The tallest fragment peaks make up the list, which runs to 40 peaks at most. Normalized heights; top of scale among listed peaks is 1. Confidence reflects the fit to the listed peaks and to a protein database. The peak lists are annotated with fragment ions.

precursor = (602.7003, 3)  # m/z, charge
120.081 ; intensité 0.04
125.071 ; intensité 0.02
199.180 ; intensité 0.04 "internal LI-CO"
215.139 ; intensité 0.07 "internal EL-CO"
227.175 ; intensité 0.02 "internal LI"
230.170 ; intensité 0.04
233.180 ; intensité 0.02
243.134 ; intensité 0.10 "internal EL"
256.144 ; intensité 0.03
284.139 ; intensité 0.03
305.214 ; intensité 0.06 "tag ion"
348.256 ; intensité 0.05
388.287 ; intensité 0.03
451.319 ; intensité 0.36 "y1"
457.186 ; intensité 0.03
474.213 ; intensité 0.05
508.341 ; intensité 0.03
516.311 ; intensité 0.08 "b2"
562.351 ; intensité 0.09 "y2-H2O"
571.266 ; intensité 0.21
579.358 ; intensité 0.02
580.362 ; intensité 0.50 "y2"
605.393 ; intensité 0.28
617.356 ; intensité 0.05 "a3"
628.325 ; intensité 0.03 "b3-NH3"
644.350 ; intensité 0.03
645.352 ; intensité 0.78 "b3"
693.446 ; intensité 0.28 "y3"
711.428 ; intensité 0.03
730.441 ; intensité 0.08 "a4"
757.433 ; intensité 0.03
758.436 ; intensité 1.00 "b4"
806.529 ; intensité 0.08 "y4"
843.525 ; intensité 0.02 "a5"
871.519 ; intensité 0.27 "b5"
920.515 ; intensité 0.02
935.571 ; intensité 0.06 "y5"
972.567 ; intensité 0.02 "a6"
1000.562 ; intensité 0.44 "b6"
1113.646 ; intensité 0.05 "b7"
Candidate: [TMTpro]-PNELIELLEK[TMTpro] - almost certain
Modifications: a TMTpro tag on the N-terminus and a TMTpro tag on K10; Matched intensity: 82%; Cleavages seen: 8 of 9; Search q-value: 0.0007; Protein match: Clathrin heavy chain 1 (Cltc, P11442); Location: 1001-1010; Protein's organism: Rattus norvegicus; Observed mass: 1805.079 Da; Cleavage: one end was not made by the enzyme; Residues whose order the peaks leave open: P1-N2

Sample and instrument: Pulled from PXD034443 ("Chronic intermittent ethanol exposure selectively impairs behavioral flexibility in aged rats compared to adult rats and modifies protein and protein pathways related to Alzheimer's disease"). Sample source (organism): Rattus norvegicus. Experimental condition: material: hippocampus; time: aged (70 weeks old at start); tmt mix: ethanol gavage and water gavage rats; fraction: 17. Proteins were proteolysed with trypsin. Instrument: Q Exactive HF.